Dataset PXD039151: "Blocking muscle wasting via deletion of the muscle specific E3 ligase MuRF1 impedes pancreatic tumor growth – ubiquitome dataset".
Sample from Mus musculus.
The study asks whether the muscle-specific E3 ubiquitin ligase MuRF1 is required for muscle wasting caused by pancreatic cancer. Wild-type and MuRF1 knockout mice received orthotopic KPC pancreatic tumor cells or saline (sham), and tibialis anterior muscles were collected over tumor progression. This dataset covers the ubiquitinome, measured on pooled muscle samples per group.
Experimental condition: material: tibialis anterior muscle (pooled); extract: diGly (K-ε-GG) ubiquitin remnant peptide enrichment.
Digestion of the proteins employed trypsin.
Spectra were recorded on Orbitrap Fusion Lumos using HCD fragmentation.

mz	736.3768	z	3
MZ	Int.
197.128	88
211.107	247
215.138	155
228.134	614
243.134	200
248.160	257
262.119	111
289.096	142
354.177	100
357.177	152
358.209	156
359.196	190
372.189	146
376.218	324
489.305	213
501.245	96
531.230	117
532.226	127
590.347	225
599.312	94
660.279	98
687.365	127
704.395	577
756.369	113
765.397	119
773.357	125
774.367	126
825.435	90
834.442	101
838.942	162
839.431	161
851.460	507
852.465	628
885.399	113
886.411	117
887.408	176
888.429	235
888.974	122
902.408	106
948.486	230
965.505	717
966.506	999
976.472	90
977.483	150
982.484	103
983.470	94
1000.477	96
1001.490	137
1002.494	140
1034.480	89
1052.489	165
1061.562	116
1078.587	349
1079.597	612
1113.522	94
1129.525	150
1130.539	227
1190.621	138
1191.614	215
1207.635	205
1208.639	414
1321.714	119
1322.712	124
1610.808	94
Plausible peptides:
1. VQEK(gg)C(cam)QLEINFNTLQTK 0.99
PTMs: a diglycine remnant of ubiquitin on K4 and carbamidomethylation on C5
Error: +1.5 ppm
Share of listed intensity explained: 54%
Bonds covered: 13 of 16
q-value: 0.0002
Peak identities: 197.128: int TL-H2O, 211.107: b2-NH3, 215.138: int TL, 228.134: b2, 243.134: int LE, 248.160: y2, 262.119: int NF, 289.096: int C(cam)Q, 354.177: int EK(gg)-H2O, 357.177: b3, 358.209: y3-H2O, 359.196: y3-NH3, 372.189: int EK(gg), 376.218: y3, 489.305: y4, 531.230: int K(gg)C(cam)Q, 590.347: y5, 599.312: b4, 660.279: int QEK(gg)C(cam), 687.365: y6-NH3, 704.395: y6, 834.442: y7-NH3, 851.460: y7, 887.408: b6, 948.486: y8-NH3, 965.505: y8, 982.484: b7-H2O, 983.470: b7-NH3, 1000.477: b7, 1061.562: y9-NH3, 1078.587: y9, 1129.525: b8, 1190.621: y10-NH3, 1207.635: y10